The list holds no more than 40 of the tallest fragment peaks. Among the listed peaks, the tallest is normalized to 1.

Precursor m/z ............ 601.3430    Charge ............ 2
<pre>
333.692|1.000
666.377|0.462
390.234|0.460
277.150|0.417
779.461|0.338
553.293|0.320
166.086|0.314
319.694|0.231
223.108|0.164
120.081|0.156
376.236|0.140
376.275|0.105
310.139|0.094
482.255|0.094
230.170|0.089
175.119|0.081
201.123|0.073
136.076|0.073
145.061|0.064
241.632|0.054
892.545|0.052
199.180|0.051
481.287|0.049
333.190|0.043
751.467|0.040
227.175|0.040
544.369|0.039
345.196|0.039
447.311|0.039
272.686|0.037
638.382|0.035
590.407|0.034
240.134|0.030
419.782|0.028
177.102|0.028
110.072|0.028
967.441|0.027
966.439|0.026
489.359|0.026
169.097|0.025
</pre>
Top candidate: (+229.16)-DHALLISGF
Est. probability: 99%
Lower-ranked matches: n/a
Modified residues: a TMT 6/10/11-plex tag on the N-terminus
Molecular formula: C53[13C]4H89N12[15N]O15
Calculated monoisotopic mass: 1200.6706 Da
Share of listed intensity explained: 73%
Cleavages seen: 8 of 8
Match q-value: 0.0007
Source protein: Integration host factor subunit alpha (DQK91_03770, A0A6P1ZKF7)
Species: Oceanidesulfovibrio marinus
Neutral mass: 1200.671 Da
Peak annotations: 110.072 Imm-H | 120.081 Imm-F | 145.061 SG internal | 166.086 y1 | 199.180 LL-CO internal | 201.123 IS internal | 223.108 y2 | 227.175 LL internal | 230.170 cleaved tag | 310.139 y3 | 333.692 b4++ | 345.196 b1 | 390.234 b5++ | 481.287 b7-H2O++ | 482.255 b2 | 553.293 b3 | 638.382 a4 | 666.377 b4 | 751.467 a5 | 779.461 b5 | 892.545 b6

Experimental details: The sample is from Oceanidesulfovibrio marinus. Experimental condition: run type: fraction series; strain: CS1; material: cells. Proteins were digested with trypsin. Instrument: Q Exactive Plus (fragmentation by HCD).